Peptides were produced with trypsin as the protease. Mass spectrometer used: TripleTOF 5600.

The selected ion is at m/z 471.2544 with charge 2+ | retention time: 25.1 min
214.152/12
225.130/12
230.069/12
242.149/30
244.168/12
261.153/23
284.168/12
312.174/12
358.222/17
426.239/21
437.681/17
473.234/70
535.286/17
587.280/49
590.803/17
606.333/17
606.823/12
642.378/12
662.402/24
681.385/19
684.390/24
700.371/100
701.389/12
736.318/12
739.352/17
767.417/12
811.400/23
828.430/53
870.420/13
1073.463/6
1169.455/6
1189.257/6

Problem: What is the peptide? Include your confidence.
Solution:
1. IQINPDNK | firm

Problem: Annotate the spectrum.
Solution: [(214.15, "a2"), (242.15, "b2"), (261.15, "y2"), (473.23, "y4"), (587.28, "y5"), (700.37, "y6"), (811.40, "y7-NH3"), (828.43, "y7")]

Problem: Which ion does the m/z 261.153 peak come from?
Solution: m/z 261.153 is identified as y2, representing the last 2 residues (NK), charge 1+.

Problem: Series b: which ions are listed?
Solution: b2.